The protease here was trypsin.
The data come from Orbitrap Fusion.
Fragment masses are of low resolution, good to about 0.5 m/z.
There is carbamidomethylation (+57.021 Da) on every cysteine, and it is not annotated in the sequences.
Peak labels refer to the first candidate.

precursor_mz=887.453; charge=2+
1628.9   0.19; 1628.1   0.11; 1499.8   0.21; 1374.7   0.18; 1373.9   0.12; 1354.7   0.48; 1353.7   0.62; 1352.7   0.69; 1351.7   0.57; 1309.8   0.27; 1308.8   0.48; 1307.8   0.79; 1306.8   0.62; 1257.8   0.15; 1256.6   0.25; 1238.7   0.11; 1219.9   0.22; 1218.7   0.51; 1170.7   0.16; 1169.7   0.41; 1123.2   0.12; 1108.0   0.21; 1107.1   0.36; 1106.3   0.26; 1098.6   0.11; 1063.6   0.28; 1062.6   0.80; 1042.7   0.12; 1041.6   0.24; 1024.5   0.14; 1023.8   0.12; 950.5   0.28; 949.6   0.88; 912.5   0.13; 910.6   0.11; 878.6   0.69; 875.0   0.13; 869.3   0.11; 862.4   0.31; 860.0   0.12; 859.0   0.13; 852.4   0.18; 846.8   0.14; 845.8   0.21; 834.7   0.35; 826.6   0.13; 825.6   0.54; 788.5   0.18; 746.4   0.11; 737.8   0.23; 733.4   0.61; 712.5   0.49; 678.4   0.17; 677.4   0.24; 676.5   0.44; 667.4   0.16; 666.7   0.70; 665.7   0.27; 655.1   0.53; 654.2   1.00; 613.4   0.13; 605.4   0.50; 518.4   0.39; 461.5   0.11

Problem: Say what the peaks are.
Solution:
| m/z | ion |
|---|---|
| 461.5 | y3 |
| 518.4 | y4 |
| 605.4 | y5 |
| 676.5 | y6 |
| 733.4 | y7 |
| 862.4 | y8 |
| 949.6 | y9 |
| 1062.6 | y10 |
| 1218.7 | y12 |
| 788.5 | y15++ |
| 613.4 | b6 |
| 712.5 | b7 |
| 825.6 | b8 |
| 912.5 | b9 |
| 1041.6 | b10 |
| 1098.6 | b11 |
| 1169.7 | b12 |
| 1256.6 | b13 |
| 1499.8 | b15 |
| 1238.7 | b13-H2O |
| 878.6 | parent-H2O++ |
| 677.4 | y6 iso1 |
| 826.6 | b8 iso1 |
| 950.5 | y9 iso1 |
| 1042.7 | b10 iso1 |
| 1063.6 | y10 iso1 |
| 1170.7 | b12 iso1 |
| 1219.9 | y12 iso1 |
| 1257.8 | b13 iso1 |

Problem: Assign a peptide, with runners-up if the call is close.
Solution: {"VVEEVGVLSEGASGWQK": "99%"}